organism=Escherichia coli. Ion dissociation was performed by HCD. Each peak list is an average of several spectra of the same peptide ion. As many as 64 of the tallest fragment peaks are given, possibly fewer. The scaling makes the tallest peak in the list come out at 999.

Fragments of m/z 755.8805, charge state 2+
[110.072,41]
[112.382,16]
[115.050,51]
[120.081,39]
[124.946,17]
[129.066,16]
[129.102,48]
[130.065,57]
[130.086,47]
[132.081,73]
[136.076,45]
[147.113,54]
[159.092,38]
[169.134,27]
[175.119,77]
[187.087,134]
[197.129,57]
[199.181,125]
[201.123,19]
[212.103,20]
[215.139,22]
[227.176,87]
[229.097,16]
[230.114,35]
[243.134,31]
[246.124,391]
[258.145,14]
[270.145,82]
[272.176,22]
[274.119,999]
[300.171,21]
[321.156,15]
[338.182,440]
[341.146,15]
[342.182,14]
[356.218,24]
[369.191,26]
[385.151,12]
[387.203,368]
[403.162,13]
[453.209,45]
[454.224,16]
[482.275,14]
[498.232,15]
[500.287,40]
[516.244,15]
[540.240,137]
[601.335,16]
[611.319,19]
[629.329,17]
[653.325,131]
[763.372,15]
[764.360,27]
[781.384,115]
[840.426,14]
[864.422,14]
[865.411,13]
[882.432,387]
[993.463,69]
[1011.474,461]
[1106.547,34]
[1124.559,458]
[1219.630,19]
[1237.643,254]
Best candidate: SWLLETQISDYR
Probability: 99%
Other contenders: none close
Mods: none | Molecular formula: C68H103N17O22 | Calculated monoisotopic mass: 1509.7464 Da | Matched intensity: 85%
Fragment annotation: 175.119 is y1; 338.182 is y2; 453.209 is y3; 540.240 is y4; 653.325 is y5; 781.384 is y6; 882.432 is y7; 1011.474 is y8; 1124.559 is y9; 1237.643 is y10; 274.119 is b2; 387.203 is b3; 500.287 is b4; 629.329 is b5; 321.156 is y2-NH3; 763.372 is y6-H2O; 764.360 is y6-NH3; 864.422 is y7-H2O; 865.411 is y7-NH3; 993.463 is y8-H2O; 1106.547 is y9-H2O; 1219.630 is y10-H2O; 369.191 is b3-H2O; 482.275 is b4-H2O; 611.319 is b5-H2O; 840.426 is b7-H2O; 246.124 is a2; 601.335 is a5; 199.181 is LL-CO internal; 201.123 is IS internal; 212.103 is TQ-H2O internal; 215.139 is LE-CO internal; 227.176 is LL internal; 230.114 is TQ internal; 243.134 is LE internal; 272.176 is WL-CO internal; 300.171 is WL internal; 356.218 is LLE internal; 136.076 is Y immonium; 159.092 is W immonium